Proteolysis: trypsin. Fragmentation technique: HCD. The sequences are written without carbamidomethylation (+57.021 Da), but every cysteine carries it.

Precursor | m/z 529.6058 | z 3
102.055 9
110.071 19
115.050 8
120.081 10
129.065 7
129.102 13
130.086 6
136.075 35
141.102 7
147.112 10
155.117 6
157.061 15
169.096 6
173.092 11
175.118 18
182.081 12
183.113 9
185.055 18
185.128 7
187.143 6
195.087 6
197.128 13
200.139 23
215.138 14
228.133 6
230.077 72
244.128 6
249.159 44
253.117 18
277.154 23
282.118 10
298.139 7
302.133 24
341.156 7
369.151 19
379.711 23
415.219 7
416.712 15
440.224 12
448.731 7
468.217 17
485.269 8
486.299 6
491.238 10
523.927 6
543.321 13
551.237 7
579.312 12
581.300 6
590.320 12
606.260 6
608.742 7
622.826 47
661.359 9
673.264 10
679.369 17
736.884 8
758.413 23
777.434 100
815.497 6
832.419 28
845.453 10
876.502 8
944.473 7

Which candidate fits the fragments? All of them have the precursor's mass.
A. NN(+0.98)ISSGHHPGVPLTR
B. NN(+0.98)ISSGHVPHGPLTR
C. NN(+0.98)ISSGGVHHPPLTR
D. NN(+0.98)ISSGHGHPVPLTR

B
b and y ions matched to peaks: 8 for A, 10 for B, 7 for C and 8 for D.

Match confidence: 90%
Not ruled out: N(+0.98)NISSGHVPHGPLTR - 10%
Assignments (best match):
y(1): 175.118
y(4): 486.299
y(5): 543.321
y(7): 777.434
y(8): 876.502
y(11)^2: 579.312
y(12)^2: 622.826
y(13)^2: 679.369
y(14)^2: 736.884
b(2): 230.077
parent-NH3^3: 523.927
int. SGH: 282.118
int. SSGH: 369.151
imm H: 110.071